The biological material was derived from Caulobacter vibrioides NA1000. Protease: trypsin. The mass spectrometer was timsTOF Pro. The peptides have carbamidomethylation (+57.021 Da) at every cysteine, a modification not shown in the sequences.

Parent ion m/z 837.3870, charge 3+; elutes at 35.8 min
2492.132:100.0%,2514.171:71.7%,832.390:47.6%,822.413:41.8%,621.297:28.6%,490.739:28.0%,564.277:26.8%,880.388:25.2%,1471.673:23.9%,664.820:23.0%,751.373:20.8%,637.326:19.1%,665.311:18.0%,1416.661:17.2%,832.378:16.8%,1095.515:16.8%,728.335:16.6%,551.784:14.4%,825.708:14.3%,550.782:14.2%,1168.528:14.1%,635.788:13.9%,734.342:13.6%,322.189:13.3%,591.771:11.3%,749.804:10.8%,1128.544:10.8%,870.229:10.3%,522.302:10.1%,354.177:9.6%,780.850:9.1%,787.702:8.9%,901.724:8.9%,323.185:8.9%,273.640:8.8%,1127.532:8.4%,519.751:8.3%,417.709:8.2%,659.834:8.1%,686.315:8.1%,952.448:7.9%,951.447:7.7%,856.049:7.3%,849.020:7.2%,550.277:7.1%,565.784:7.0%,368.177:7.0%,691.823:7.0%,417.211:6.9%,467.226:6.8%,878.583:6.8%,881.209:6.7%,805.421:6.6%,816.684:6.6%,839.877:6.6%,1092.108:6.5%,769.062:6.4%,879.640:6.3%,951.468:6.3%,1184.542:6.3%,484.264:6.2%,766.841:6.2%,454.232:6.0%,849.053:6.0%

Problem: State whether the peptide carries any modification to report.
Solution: None to report.

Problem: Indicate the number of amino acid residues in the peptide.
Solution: Residues: 23.

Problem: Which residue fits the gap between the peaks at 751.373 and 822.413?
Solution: The gap comes to 71.040. The residue that fits is alanine (A), residue mass 71.037.

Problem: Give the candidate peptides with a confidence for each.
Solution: MGGHLTHVFFNSSGSEANDTVFR
How sure: 99%

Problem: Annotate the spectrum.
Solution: 322.189 -> y2; 417.211 -> b8++; 467.226 -> y8-H2O++; 490.739 -> b9++; 519.751 -> y9++; 522.302 -> y4; 564.277 -> b10++; 591.771 -> y11++; 621.297 -> b11++; 637.326 -> y5; 664.820 -> b12++; 728.335 -> b14-NH3++; 734.342 -> b7; 751.373 -> y6; 822.413 -> y7; 880.388 -> b17++; 951.447 -> y8; 952.448 -> y8 isotope; 1095.515 -> y10; 1127.532 -> b10; 1128.544 -> b10 isotope; 1168.528 -> b22++

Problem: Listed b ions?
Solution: b7, b8, b9, b10, b11, b12, b17 and b22.

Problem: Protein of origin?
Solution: Acetyl ornithine aminotransferase (CCNA_03233, A0A0H3CBV1), residues 111 to 133.